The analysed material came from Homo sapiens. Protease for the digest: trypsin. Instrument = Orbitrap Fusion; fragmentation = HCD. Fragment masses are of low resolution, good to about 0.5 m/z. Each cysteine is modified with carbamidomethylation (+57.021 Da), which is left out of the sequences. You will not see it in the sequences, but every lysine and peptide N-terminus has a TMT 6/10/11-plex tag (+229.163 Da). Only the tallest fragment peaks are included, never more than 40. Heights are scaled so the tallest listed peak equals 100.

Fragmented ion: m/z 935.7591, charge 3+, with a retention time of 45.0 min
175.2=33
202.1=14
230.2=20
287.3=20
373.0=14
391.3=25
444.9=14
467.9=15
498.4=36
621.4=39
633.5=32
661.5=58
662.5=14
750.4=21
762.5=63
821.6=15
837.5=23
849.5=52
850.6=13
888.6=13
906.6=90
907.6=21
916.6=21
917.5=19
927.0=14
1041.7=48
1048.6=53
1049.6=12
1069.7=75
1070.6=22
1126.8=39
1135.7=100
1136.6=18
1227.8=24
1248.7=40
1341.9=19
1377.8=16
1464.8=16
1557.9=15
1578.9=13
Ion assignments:
ion	m/z
y10	1135.7
b7	906.6
b8	1069.7
b5	762.5
b4	661.5
y9	1048.6
b6	849.5
a8	1041.7
y11	1248.7
y5	621.4
b9	1126.8
b3	498.4
y1	175.2
a4	633.5
y3	391.3
b10	1227.8
y7	837.5
b8 M+1	1070.6
y8-H2O	916.6
y6	750.4
b7 M+1	907.6
b1	287.3
b11	1341.9
y10 M+1	1136.6
y12	1377.8
y13	1464.8
a6	821.6
b13	1557.9
y8 2+	467.9
b4 M+1	662.5
b7-H2O	888.6
b6 M+1	850.6
y14	1578.9
y9 M+1	1049.6
Plausible peptides:
1. GPNYTSGYGTNSELSNPSETESER (near certain)
Modified residues: only the fixed ones | Calculated monoisotopic mass: 2804.2576 Da | Mass error: -0.8 ppm | Bond coverage: 20 of 23 | Protein: RNA-binding protein FXR1 (FXR1, P51114) | Position in protein: 392-415 | Organism: Homo sapiens | Neutral mass: 2804.255 Da | Order taken from the database: P2-N3, T20-E21, S22-E23